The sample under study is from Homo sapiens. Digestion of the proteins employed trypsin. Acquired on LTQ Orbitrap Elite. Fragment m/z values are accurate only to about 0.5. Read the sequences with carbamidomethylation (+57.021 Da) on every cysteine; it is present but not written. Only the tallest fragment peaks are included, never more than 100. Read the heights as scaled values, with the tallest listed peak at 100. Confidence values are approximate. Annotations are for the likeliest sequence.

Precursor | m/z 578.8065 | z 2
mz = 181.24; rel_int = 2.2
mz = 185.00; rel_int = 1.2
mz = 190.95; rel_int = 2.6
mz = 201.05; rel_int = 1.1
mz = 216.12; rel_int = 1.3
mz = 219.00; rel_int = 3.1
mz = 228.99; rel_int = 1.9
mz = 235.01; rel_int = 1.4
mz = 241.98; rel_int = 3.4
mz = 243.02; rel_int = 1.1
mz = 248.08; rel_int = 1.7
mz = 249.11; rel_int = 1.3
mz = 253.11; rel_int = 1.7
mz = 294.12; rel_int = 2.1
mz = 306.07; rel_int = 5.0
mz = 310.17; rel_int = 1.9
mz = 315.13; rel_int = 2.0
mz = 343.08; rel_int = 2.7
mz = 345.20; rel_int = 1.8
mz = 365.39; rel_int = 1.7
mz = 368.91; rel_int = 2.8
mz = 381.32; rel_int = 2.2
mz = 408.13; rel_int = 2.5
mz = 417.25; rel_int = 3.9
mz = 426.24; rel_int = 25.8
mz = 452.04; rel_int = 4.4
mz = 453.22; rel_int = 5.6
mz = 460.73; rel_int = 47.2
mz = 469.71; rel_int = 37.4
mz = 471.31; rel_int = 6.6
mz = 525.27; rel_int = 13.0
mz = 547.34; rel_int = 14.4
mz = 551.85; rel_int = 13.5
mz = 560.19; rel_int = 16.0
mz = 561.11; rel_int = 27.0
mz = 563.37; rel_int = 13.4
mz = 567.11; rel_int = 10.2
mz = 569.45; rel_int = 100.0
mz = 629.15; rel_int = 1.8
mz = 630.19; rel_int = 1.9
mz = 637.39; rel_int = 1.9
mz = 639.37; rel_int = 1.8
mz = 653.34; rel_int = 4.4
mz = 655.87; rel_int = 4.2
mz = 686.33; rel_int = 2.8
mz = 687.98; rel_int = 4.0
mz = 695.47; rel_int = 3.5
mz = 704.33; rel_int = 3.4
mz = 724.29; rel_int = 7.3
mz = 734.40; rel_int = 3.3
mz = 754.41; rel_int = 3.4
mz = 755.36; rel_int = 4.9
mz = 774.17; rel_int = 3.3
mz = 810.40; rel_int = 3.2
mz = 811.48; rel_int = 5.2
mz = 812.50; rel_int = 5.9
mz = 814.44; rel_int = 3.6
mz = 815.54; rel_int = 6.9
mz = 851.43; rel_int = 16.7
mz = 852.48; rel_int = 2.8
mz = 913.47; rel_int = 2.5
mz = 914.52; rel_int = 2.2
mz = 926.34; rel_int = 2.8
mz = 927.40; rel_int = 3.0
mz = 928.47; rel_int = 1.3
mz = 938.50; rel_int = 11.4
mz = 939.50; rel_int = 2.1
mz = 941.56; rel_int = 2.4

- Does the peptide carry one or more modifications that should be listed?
  Yes. What should be reported: a heavy SILAC label on R11.

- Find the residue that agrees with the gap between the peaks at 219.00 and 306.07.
  The two peaks differ by 87.07; this matches serine (S), residue mass 87.03.

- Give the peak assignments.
  y1 at 181.24 | b2 at 219.00 | b3 at 306.07 | y8 2+ at 426.24 | y4 at 453.22 | y9-H2O 2+ at 460.73 | y9 2+ at 469.71 | p-H2O 2+ at 569.45 | y6 at 653.34 | b7-H2O at 686.33 | b7 at 704.33 | y7 at 754.41 | y8 at 851.43 | y8 iso1 at 852.48 | y9 at 938.50 | y9 iso1 at 939.50

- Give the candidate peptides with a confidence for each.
  AFSPTTVNTGR[Label:13C(6)], 99%

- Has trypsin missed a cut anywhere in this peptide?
  None were missed.